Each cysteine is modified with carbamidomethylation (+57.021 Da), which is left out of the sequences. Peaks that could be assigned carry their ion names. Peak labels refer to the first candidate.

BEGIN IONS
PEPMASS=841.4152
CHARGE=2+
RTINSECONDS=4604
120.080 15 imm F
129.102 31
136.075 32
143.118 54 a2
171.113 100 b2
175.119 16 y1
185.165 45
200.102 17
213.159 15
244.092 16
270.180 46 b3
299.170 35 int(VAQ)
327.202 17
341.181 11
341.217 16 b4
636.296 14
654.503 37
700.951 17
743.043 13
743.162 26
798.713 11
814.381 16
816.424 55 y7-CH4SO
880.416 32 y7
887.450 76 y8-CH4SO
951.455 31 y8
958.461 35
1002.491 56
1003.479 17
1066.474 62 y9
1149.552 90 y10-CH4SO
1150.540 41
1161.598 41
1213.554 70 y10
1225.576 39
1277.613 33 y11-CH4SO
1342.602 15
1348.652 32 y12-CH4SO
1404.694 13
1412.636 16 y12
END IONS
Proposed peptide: AVVAQFDASEM[Oxidation]ITQR (99%)
Modified residues: oxidation on M11; Formula: C71H116N20O25S; Calculated monoisotopic mass: 1680.8141 Da; Explained intensity: 58%; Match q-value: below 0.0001; Source protein: Prohibitin (MEDL_50108, A0A8S3U687); Residues: 127-141; Organism: Mytilus edulis; Measured neutral mass: 1680.816 Da; Residues whose order the peaks leave open: A1-V2, S9-Q14

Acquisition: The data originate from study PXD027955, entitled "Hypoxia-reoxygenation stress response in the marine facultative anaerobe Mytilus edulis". The sample material stems from Mytilus edulis. Sample conditions: material: digestive gland mitochondria; extract: phosphoprotein enrichment; treatment: normoxic control. Proteins were digested with trypsin. Measured on Q Exactive.